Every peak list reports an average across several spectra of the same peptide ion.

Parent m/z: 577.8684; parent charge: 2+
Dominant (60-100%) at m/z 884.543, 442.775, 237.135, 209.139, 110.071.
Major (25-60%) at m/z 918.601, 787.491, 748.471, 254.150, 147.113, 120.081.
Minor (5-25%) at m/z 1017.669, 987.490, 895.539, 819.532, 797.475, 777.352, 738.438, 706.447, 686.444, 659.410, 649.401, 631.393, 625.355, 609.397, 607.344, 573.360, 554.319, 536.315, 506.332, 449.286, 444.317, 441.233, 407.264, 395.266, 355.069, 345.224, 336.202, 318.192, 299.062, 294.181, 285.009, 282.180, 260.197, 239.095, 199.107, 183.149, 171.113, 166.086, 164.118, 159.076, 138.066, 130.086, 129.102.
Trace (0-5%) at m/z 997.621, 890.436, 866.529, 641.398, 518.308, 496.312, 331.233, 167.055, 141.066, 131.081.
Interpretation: HVVLSLVFLK
Conf.: almost certain
Modified residues: none | Formula: C57H95N13O12 | Calculated mass: 1153.7223 Da | Matched intensity: 52% | Residues whose order the peaks leave open: none
Interpreted peaks: imm H = 110.071, imm F = 120.081, y1-H2O = 129.102, y1-NH3 = 130.086, y1 = 147.113, a2 = 209.139, b2 = 237.135, y2 = 260.197, b3-H2O = 318.192, b3 = 336.202, y3 = 407.264, b4 = 449.286, y4 = 506.332, b5-H2O = 518.308, b5 = 536.315, b6-H2O = 631.393, b6 = 649.401, y6 = 706.447, b7 = 748.471, y7 = 819.532, b8 = 895.539, y8 = 918.601, y9 = 1017.669

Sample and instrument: The sample material stems from Escherichia coli. Fragmentation mode: HCD.